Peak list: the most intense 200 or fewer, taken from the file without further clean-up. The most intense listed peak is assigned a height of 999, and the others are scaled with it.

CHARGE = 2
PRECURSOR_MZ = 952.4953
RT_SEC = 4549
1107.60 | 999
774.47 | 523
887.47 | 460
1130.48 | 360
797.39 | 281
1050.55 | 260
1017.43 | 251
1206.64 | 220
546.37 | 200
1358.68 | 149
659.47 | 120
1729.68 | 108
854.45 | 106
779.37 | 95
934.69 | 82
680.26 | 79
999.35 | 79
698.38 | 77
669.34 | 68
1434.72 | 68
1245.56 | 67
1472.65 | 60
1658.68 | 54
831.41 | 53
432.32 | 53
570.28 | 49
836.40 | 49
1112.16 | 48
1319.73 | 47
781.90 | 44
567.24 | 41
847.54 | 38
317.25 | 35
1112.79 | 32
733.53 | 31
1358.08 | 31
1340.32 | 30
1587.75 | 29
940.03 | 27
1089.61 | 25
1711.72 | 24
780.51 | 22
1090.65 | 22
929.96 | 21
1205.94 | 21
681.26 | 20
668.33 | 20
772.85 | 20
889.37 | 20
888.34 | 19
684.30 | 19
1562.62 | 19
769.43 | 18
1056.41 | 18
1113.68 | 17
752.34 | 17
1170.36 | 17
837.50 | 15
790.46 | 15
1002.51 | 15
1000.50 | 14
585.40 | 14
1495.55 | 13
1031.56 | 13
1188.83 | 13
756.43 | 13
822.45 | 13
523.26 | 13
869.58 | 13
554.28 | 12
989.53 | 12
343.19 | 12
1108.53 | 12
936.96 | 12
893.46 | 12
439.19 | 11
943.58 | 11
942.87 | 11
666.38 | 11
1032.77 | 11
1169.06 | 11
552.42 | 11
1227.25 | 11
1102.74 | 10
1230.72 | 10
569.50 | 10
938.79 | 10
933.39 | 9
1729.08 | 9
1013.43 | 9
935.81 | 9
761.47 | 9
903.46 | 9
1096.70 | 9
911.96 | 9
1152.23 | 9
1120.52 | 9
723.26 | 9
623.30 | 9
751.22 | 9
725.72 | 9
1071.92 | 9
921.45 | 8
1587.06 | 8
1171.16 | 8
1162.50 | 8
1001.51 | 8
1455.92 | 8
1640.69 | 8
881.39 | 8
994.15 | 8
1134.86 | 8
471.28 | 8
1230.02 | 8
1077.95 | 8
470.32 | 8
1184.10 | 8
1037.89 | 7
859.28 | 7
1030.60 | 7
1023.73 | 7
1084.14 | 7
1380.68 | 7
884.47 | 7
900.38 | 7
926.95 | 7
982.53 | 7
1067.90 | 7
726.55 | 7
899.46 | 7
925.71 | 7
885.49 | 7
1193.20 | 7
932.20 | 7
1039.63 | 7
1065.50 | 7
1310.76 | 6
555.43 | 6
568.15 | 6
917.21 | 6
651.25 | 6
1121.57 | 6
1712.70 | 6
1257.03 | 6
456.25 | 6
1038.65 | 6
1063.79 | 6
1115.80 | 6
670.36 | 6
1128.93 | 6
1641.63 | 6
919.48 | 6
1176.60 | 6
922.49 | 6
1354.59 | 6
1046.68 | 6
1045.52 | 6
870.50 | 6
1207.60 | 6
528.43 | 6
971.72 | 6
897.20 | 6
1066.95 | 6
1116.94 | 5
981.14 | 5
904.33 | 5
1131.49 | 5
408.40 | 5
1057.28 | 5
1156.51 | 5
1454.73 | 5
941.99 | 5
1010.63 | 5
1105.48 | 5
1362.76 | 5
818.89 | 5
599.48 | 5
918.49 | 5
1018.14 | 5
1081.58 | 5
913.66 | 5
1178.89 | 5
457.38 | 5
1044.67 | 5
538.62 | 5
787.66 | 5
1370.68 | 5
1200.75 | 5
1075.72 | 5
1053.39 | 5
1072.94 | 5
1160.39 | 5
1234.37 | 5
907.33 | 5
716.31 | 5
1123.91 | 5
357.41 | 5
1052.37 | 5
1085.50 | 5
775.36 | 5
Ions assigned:
317.25,y3 +AAR
432.32,y4 +D
546.37,y5 +N
659.47,y6 +I
774.47,y7 +D
887.47,y8 +L
1050.55,y9 +Y
1107.60,y10 +G
1206.64,y11 +V
1319.73,y12 +L
1434.72,y13 +D
781.90,y14²⁺ +Q
831.41,y15²⁺ +V
698.38,b6
797.39,b7 +V
854.45,b8 +G
1017.43,b9 +Y
1130.48,b10 +L
1245.56,b11 +D
1358.68,b12 +I
1472.65,b13 +N
1587.75,b14 +D
1658.68,b15 +A
1729.68,b16 +A
1089.61,y10-H2O
772.85,y14-H2O²⁺
567.24,b5-H2O
680.26,b6-H2O
779.37,b7-H2O
836.40,b8-H2O
999.35,b9-H2O
1711.72,b16-H2O
568.15,b5-H2O isotope
775.36,y7 isotope
837.50,b8-H2O isotope
888.34,y8 isotope
1000.50,b9-H2O isotope
1108.53,y10 isotope
1131.49,b10 isotope
1207.60,y11 isotope
1712.70,b16-H2O isotope
Rank 1: EIVQDLVGYLDINDAAR
How sure: 99%
Elemental formula: C83H134N22O29 | Calculated monoisotopic mass: 1902.9687 Da | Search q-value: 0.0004 | Neutral mass: 1902.976 Da | Order not shown by the fragments: E1-I2

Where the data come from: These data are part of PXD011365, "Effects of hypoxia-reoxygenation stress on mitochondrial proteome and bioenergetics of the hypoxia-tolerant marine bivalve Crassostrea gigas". Taxonomy: Magallana gigas. The digestion used trypsin. The data were collected using CID fragmentation. MS2 resolution: low (0.5 m/z tolerance).